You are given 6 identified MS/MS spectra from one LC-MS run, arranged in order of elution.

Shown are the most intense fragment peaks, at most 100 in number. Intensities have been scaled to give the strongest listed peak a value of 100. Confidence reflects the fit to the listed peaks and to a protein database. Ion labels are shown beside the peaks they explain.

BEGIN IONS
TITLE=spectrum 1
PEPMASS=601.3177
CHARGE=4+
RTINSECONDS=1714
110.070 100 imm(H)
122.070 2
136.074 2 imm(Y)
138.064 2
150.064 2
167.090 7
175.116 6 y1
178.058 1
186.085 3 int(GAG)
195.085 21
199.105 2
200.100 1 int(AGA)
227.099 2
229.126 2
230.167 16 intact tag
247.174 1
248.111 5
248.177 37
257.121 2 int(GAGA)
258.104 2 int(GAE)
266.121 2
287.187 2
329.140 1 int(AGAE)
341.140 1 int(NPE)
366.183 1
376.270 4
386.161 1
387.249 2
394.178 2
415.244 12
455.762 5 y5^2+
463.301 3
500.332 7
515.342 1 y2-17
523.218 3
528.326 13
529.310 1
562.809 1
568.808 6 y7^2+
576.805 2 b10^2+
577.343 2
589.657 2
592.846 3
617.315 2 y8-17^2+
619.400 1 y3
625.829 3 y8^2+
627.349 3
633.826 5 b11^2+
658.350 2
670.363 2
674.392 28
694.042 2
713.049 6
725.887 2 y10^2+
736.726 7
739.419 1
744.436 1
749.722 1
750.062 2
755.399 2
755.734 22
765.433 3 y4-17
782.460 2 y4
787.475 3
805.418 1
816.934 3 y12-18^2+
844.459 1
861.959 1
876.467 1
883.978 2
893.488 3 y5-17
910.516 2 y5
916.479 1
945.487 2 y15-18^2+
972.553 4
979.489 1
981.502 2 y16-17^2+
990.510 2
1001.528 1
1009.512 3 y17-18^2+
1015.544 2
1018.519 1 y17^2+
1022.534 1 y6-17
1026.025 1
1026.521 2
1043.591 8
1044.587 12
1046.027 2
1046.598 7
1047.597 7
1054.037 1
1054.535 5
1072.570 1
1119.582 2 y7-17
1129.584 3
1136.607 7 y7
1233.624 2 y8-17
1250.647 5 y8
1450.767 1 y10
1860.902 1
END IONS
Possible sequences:
* [+229.1629]-HGAGAEISTVNPEQYSK[+229.1629]R (prob. 90%)

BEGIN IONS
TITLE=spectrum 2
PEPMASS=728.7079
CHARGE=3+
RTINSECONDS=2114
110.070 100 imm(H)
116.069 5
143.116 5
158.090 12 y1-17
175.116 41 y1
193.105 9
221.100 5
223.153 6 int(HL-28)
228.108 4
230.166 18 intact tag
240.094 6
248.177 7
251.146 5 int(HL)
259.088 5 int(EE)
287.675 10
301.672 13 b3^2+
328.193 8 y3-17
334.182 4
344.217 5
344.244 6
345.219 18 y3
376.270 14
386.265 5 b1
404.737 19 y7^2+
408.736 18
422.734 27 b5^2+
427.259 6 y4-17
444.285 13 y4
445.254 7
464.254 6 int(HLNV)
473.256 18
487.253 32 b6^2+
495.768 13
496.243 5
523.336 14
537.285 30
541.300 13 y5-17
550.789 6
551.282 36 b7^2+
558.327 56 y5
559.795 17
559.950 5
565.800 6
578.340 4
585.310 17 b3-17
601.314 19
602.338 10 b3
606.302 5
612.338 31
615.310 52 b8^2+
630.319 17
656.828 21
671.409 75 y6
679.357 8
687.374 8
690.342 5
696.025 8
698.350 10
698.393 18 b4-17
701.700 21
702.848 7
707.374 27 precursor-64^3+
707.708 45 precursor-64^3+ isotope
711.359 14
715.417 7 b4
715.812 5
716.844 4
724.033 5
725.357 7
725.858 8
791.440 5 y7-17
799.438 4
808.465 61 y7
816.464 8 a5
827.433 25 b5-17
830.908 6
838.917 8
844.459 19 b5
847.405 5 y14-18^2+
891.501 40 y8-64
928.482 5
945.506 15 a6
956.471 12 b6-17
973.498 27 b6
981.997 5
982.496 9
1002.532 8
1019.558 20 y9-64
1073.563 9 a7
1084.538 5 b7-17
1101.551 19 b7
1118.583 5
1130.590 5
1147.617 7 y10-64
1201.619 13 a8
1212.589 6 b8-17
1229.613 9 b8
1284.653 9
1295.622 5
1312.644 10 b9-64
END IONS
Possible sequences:
* [+229.1629]-RSELEEQQM[+15.9949]HLNVGLR (prob. 99%)

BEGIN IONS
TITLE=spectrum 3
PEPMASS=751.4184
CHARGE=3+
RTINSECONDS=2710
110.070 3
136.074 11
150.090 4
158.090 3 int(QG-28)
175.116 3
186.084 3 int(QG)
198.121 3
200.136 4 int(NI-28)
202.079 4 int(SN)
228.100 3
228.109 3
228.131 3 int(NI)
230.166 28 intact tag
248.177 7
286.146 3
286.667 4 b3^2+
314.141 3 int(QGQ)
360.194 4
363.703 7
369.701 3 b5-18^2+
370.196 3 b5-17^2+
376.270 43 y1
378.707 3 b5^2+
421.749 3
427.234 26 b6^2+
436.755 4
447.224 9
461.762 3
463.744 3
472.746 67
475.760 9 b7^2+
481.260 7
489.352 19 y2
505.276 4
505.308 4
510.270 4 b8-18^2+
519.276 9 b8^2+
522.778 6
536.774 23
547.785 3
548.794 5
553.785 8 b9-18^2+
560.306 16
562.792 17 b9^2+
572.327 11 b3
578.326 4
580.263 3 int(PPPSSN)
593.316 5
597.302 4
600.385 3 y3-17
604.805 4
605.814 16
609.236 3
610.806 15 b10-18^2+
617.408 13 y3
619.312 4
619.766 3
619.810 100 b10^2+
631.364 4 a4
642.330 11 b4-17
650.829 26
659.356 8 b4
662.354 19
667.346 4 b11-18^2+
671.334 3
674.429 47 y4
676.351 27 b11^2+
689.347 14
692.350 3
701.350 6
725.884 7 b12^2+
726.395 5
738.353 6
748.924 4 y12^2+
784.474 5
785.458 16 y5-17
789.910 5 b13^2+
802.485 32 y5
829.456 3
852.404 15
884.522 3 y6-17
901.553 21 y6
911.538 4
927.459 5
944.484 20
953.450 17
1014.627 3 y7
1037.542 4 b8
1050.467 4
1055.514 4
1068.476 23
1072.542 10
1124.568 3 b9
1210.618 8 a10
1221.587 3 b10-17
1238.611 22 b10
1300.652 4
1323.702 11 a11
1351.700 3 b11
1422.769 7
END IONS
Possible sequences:
* [+229.1629]-ARDSPPPSSNIVQGQIK[+229.1629] (prob. 99%)
Looks chimeric with: [+229.1629]-RIEGSGDQIDTYELSGGAR [z=3] - y1 175.116, y4 360.194, y5 447.224, y6 560.306, y7 689.347, b6 829.456, y8 852.404, b7 944.484, y9 953.450, y10 1068.476, b8 1072.542, b10 1300.652

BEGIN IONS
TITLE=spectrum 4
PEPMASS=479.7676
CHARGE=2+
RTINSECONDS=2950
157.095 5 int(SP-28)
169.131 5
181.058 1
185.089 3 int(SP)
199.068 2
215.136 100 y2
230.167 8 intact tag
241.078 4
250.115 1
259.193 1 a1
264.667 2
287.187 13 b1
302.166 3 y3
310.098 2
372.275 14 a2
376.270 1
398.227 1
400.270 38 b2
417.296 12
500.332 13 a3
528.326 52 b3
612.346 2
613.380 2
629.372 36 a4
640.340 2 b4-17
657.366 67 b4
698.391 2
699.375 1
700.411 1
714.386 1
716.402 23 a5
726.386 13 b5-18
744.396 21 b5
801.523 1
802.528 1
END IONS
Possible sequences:
* [+229.1629]-GLQESPV (prob. 90%)
* [+229.1629]-GIQESPV (prob. 10%)
These differ only by I and L, which have the same mass.

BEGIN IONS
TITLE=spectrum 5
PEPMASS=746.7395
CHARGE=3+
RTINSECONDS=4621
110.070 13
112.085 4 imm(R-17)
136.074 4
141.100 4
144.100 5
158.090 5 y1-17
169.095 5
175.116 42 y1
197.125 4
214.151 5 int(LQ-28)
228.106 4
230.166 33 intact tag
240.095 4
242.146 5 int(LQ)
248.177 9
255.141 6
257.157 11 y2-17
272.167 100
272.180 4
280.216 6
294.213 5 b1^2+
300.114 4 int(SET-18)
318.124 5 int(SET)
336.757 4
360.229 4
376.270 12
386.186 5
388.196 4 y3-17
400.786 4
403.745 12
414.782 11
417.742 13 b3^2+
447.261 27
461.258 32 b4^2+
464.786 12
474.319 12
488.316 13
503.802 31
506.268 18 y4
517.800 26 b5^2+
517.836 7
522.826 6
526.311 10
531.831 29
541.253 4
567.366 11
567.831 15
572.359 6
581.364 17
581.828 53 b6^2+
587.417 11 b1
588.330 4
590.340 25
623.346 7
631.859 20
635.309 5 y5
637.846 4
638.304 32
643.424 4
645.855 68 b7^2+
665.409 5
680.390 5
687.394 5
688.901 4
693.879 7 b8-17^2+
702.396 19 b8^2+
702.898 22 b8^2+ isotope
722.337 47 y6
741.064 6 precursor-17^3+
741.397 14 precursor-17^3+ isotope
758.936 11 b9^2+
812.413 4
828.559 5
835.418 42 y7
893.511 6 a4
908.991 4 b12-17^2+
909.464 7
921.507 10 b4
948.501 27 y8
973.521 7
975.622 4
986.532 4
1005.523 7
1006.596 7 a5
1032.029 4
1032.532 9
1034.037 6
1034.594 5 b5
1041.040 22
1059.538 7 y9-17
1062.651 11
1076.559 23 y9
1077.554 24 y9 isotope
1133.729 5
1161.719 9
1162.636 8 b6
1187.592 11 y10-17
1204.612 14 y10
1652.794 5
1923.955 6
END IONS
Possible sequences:
* [+229.1629]-K[+229.1629]C[+57.0215]SSLQQLISETMVR (prob. 99%)

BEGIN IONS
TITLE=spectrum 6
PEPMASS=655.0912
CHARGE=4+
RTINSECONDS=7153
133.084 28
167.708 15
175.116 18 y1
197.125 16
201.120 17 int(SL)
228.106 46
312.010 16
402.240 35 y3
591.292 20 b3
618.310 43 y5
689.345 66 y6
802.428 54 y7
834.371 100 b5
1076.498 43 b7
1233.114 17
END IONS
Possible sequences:
* [+229.1629]-EMTQDIEQQLGSLILATDINR (prob. 90%)

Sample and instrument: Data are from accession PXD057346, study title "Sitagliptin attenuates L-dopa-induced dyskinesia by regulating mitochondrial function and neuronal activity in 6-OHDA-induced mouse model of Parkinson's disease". Material from Mus musculus was analysed. The sample: run type: fraction series; material: striatum; mixed conditions: vehicle + L-dopa and sitagliptin + L-dopa; fraction: fraction 01. Proteolytic enzyme: trypsin. Instrument used: Orbitrap Exploris 240. Fragmentation used: HCD.